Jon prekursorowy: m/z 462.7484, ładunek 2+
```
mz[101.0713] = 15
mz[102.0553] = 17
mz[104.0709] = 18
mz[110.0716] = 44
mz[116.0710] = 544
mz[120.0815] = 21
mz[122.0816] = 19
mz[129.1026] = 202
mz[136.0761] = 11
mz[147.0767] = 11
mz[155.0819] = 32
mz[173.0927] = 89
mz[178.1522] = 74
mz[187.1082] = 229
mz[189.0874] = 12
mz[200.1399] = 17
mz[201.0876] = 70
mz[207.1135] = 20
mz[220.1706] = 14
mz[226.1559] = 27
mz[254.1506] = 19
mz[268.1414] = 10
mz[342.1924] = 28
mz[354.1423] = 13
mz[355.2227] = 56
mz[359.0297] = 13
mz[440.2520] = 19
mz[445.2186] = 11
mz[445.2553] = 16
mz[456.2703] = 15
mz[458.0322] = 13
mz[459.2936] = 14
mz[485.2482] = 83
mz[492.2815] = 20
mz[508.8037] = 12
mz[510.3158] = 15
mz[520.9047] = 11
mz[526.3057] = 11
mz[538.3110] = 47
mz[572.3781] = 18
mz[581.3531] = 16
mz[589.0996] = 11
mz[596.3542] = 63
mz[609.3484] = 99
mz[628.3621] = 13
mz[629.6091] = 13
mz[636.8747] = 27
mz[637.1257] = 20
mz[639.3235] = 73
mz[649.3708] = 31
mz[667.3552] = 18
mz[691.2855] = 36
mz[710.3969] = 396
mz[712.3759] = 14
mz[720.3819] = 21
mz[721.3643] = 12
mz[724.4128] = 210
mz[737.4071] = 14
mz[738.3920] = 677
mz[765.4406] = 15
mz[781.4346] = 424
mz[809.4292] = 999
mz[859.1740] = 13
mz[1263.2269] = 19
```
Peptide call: AEQRPGVAP
Probability correct: 0.99
Alternative assignments: n/a
PTMs: none; Chemical formula: C39H65N13O13; Calculated mass: 923.4825 Da; Matched intensity: 77%; Backbone bonds with an ion: 6 of 8; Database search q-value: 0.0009; Species: Homo sapiens; Stretches of unproven order: A1-E2, P5-G6
Explained peaks:
```
mz[101.0713] = 15 (imm Q)
mz[102.0553] = 17 (imm E)
mz[104.0709] = 18 (unassigned)
mz[110.0716] = 44 (unassigned)
mz[116.0710] = 544 (y1)
mz[120.0815] = 21 (unassigned)
mz[122.0816] = 19 (unassigned)
mz[129.1026] = 202 (unassigned)
mz[136.0761] = 11 (unassigned)
mz[147.0767] = 11 (unassigned)
mz[155.0819] = 32 (internal PG)
mz[173.0927] = 89 (a2)
mz[178.1522] = 74 (unassigned)
mz[187.1082] = 229 (y2)
mz[189.0874] = 12 (unassigned)
mz[200.1399] = 17 (unassigned)
mz[201.0876] = 70 (b2)
mz[207.1135] = 20 (unassigned)
mz[220.1706] = 14 (unassigned)
mz[226.1559] = 27 (unassigned)
mz[254.1506] = 19 (internal PGV)
mz[268.1414] = 10 (unassigned)
mz[342.1924] = 28 (unassigned)
mz[354.1423] = 13 (unassigned)
mz[355.2227] = 56 (unassigned)
mz[359.0297] = 13 (unassigned)
mz[440.2520] = 19 (y5)
mz[445.2186] = 11 (unassigned)
mz[445.2553] = 16 (unassigned)
mz[456.2703] = 15 (unassigned)
mz[458.0322] = 13 (unassigned)
mz[459.2936] = 14 (unassigned)
mz[485.2482] = 83 (b4)
mz[492.2815] = 20 (unassigned)
mz[508.8037] = 12 (unassigned)
mz[510.3158] = 15 (unassigned)
mz[520.9047] = 11 (unassigned)
mz[526.3057] = 11 (unassigned)
mz[538.3110] = 47 (unassigned)
mz[572.3781] = 18 (unassigned)
mz[581.3531] = 16 (unassigned)
mz[589.0996] = 11 (unassigned)
mz[596.3542] = 63 (y6)
mz[609.3484] = 99 (unassigned)
mz[628.3621] = 13 (unassigned)
mz[629.6091] = 13 (unassigned)
mz[636.8747] = 27 (unassigned)
mz[637.1257] = 20 (unassigned)
mz[639.3235] = 73 (b6)
mz[649.3708] = 31 (unassigned)
mz[667.3552] = 18 (unassigned)
mz[691.2855] = 36 (unassigned)
mz[710.3969] = 396 (a7)
mz[712.3759] = 14 (unassigned)
mz[720.3819] = 21 (b7-H2O)
mz[721.3643] = 12 (b7-NH3)
mz[724.4128] = 210 (y7)
mz[737.4071] = 14 (unassigned)
mz[738.3920] = 677 (b7)
mz[765.4406] = 15 (unassigned)
mz[781.4346] = 424 (a8)
mz[809.4292] = 999 (b8)
mz[859.1740] = 13 (unassigned)
mz[1263.2269] = 19 (unassigned)
```

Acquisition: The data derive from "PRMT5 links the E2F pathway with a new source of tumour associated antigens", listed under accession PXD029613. organism=Homo sapiens. Experimental condition: strain: HCT116; material: colon cancer cells. Enzyme field: none; sample not digested. What were the spectra measured on? Orbitrap Fusion Lumos.